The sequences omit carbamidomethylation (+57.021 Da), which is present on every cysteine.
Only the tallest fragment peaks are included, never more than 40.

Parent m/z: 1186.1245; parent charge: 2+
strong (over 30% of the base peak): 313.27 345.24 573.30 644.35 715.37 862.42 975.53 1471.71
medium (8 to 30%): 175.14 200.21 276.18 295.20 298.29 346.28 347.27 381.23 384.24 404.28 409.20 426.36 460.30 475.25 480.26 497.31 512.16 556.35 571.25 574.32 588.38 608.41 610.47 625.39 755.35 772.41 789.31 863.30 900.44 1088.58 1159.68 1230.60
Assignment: QALLAQM[Oxidation]QPGSAALIFAAPEATR
Certainty: 99%
Mods: oxidation on M7
Calculated mass: 2370.2366 Da
Error: -0.9 ppm
Matched intensity: 79%
Labelled peaks: 573.30 = y5, 862.42 = y8, 644.35 = y6, 313.27 = b3, 1471.71 = y15, 975.53 = y9, 715.37 = y7, 200.21 = b2, 276.18 = y2, 497.31 = b5, 409.20 = b4-NH3, 347.27 = y3, 480.26 = b5-NH3, 175.14 = y1, 1088.58 = y10, 1159.68 = y11, 426.36 = b4, 755.35 = b7-NH3, 608.41 = b6-NH3, 1230.60 = y12, 772.41 = b7, 625.39 = b6, 295.20 = b3-H2O, 900.44 = b8, 574.32 = y5 isotope, 863.30 = y8 isotope, 556.35 = y5-NH3

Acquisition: Recorded for this sample: organism: Salmonella enterica serovar Typhimurium; material: cells; medium: M9CA medium with glucose. Digestion protease: trypsin. Tandem mass spectra were obtained on Orbitrap Fusion Lumos. The fragment scans are low resolution (about ±0.5 m/z).